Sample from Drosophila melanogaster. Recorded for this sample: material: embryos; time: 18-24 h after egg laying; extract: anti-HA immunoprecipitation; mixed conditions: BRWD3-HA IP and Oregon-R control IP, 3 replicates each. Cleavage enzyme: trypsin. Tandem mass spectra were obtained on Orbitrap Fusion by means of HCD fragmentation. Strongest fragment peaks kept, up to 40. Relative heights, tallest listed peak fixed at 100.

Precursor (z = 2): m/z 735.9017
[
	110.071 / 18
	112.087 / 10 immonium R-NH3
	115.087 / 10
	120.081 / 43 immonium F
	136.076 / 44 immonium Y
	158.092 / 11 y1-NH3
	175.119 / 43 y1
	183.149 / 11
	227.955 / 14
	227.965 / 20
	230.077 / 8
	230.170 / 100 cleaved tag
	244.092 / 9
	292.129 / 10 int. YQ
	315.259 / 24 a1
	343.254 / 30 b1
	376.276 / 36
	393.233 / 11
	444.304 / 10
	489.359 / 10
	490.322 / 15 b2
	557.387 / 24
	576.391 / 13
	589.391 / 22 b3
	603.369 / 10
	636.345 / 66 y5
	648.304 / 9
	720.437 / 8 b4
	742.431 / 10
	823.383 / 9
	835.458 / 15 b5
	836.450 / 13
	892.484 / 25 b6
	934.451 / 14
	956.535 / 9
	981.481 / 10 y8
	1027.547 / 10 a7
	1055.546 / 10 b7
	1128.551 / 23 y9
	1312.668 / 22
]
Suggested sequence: [TMT6plex]-IFVMDGYQLR - near certain
Molecular formula: C65[13C]4H108N15[15N]O17S
Monoisotopic mass: 1469.7904 Da
Matched intensity: 64%
Cleavages seen: 8 of 9
Protein match: Serpin 4 (Spn42Da, Q7K8Y5)
Order not shown by the fragments: Q8-L9